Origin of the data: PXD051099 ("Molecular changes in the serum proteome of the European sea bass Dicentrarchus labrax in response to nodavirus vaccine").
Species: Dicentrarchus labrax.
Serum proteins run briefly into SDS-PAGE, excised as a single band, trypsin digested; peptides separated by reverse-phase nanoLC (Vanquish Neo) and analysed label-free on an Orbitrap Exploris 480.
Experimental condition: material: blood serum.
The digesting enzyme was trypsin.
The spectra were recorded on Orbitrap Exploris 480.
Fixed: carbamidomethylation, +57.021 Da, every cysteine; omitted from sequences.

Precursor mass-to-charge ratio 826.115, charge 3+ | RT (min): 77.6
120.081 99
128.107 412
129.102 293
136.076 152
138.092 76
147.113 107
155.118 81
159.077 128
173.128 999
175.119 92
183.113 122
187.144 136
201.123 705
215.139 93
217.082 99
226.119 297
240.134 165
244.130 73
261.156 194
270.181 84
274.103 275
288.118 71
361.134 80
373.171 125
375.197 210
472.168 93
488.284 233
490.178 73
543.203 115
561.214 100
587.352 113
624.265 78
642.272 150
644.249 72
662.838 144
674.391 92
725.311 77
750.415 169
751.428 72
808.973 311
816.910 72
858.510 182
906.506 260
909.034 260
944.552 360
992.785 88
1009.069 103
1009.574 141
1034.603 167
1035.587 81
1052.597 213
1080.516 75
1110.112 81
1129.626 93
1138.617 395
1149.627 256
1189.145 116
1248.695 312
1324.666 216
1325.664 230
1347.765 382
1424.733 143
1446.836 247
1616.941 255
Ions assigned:
129.102: y1-H2O
136.076: immonium Y
147.113: y1
159.077: int(TG)
173.128: a2
183.113: b2-H2O
201.123: b2
217.082: int(SE)
240.134: b3-H2O
244.130: y2-NH3
261.156: y2
270.181: int(VGL)
274.103: int(TGD)
288.118: int(SEA)
361.134: int(TGDS)
373.171: b4
375.197: y3
488.284: y4
587.352: y5
642.272: b7-H2O
674.391: y12^2
750.415: y6
808.973: y15^2
858.510: y16^2
906.506: y8
909.034: y17^2
944.552: y18^2
1009.069: y19^2
1009.574: y19^2 M+1
1034.603: y9
1052.597: y20^2
1110.112: y21^2
1138.617: y22^2
1149.627: y10
1189.145: y23^2
1248.695: y11
1347.765: y12
1424.733: b15-H2O
1446.836: y13
1616.941: y15
Possible sequences:
#1 VTGDSEATVGLVVVDKGVYVLNNK (99%)
Modified residues: none; Elemental formula: C109H182N28O37; Monoisotopic mass: 2475.3221 Da; Bond coverage: 21 of 23; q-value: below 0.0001; Protein: Complement component c3-2 (C3, F8R8R1); Residues: 575-598; Observed mass: 2475.323 Da; Residues the ladder does not order: G10-L11, G17-V18